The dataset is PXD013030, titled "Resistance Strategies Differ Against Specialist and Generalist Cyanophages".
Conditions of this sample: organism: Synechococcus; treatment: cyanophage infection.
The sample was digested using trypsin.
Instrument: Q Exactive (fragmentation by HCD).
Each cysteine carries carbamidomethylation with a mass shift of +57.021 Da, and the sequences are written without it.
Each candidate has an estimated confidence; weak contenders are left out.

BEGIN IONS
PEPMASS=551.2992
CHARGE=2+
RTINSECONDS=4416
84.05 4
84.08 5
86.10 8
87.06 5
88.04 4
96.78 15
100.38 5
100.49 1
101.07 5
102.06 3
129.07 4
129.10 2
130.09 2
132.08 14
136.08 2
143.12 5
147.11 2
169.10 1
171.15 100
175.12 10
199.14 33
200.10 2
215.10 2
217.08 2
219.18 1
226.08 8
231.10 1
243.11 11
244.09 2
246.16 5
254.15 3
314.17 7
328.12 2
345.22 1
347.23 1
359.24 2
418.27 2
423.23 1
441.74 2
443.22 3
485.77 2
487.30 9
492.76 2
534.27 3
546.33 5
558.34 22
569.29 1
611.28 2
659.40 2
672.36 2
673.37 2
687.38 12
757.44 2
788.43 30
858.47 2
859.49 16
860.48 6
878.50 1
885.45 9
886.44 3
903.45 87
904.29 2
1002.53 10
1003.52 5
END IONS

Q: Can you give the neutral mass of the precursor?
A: (m/z − 1.00728) × 2 = 1100.584 Da.

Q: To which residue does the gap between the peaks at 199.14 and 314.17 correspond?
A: They sit 115.03 apart, and that matches aspartate (D) (residue mass 115.03).

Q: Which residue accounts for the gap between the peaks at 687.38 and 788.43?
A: Measured gap 101.05 versus residue mass 101.05: a match to threonine (T).

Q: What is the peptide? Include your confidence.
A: VVDTEAQLAR (prob. 99%)

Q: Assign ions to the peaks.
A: y1 at 175.12, y2 at 246.16, y3 at 359.24, y4 at 487.30, y5 at 558.34, y6 at 687.38, y7 at 788.43, y8 at 903.45, b2 at 199.14, b3 at 314.17, y8-H2O at 885.45, y8-H2O 2+ at 443.22, y9-H2O 2+ at 492.76, a2 at 171.15, internal AQ at 200.10, internal VD at 215.10, internal DT at 217.08, internal TE at 231.10, immonium E-H2O at 84.05, immonium L/I at 86.10, immonium D at 88.04, immonium Q at 101.07, immonium E at 102.06

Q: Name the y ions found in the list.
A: y1, y2, y3, y4, y5, y6, y7 and y8.

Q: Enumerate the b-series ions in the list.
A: b2 and b3.

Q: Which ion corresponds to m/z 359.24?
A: The ion y3 accounts for m/z 359.24: the last 3 residues (LAR), charge 1+.

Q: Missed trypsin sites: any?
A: Zero missed sites.